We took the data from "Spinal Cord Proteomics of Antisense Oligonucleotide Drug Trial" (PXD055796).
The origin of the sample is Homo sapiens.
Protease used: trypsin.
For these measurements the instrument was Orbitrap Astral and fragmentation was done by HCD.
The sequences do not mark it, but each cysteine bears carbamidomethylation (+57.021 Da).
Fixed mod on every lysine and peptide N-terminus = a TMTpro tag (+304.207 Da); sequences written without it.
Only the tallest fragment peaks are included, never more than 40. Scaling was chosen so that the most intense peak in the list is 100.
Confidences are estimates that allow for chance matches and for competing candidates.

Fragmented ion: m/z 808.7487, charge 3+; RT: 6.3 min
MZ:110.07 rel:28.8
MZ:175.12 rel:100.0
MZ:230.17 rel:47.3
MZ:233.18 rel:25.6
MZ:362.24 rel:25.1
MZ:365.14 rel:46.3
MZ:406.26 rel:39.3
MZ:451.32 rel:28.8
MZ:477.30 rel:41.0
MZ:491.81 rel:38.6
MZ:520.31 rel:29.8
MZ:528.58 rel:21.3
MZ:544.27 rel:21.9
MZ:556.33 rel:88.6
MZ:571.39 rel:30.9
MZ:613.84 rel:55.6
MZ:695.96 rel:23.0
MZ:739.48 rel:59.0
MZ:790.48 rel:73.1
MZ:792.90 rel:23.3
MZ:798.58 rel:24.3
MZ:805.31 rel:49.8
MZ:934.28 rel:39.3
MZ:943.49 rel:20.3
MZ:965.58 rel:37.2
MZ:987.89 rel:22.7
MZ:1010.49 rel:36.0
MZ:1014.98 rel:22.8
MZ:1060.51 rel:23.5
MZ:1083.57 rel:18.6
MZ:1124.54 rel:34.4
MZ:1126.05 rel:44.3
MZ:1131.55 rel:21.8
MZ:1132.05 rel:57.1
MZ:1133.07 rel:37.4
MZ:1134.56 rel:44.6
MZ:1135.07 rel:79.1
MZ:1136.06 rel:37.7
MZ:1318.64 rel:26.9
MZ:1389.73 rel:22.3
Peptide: TAFSENEDDESRPAVALIR (0.99)
Mods: only the fixed ones; Elemental formula: C97[13C]7H167N27[15N]2O37; Theoretical neutral mass: 2423.2253 Da; Precursor error: -0.4 ppm; From protein: E3 ubiquitin-protein ligase HECTD1 (HECTD1, Q9ULT8); Taxon: Homo sapiens; Measured neutral mass: 2423.224 Da
Annotation: 175.12 = y1+, 406.26 = b1+, 477.30 = b2+, 491.81 = y9++, 556.33 = y10++, 571.39 = y5+, 613.84 = y11++, 739.48 = y7+, 792.90 = y14++, 965.58 = y9-NH3+, 1060.51 = b17-NH3++